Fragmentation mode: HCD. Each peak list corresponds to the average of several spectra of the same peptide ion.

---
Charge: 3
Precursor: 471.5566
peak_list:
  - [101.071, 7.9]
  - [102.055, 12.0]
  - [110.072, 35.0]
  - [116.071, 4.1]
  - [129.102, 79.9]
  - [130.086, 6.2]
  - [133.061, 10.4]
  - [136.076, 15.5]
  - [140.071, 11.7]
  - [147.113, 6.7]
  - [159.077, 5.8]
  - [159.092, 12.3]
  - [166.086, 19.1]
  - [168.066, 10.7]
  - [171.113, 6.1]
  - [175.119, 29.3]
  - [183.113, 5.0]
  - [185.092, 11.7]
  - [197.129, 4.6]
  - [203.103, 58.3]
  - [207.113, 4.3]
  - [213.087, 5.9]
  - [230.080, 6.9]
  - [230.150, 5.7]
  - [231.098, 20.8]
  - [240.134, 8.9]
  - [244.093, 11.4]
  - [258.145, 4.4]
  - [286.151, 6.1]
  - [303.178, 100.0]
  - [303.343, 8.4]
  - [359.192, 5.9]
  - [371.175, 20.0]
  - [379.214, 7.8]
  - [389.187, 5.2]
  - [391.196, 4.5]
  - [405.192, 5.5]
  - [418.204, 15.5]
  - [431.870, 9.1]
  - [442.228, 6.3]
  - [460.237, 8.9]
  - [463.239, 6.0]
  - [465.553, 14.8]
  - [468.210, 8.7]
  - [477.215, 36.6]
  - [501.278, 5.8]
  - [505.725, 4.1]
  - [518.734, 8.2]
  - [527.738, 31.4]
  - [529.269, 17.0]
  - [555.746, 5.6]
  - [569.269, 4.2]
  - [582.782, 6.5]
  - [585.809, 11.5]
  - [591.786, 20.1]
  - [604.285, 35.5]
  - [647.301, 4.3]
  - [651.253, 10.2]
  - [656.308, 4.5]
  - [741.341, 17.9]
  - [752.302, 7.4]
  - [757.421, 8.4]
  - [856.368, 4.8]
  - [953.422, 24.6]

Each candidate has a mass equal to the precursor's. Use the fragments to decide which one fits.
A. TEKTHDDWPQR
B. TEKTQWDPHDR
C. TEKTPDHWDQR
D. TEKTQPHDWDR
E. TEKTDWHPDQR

Best fit: C

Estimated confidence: 99%
Marked peaks:
  101.071 Imm-Q
  102.055 Imm-E
  110.072 Imm-H
  159.092 Imm-W
  175.119 y1
  203.103 a2
  213.087 b2-H2O
  230.150 internal KT
  231.098 b2
  240.134 internal EK-H2O
  244.093 internal DQ
  258.145 internal EK
  286.151 y2-NH3
  303.178 y2
  359.192 b3
  371.175 y5^2
  405.192 b7^2
  418.204 y3
  442.228 b4-H2O
  460.237 b4
  465.553 p-H2O^3
  468.210 y7-H2O^2
  477.215 y7^2
  518.734 y8-H2O^2
  527.738 y8^2
  555.746 b9^2
  582.782 y9-H2O^2
  591.786 y9^2
  604.285 y4
  647.301 y10-H2O^2
  651.253 internal PDHWD
  656.308 y10^2
  741.341 y5
  856.368 y6
  953.422 y7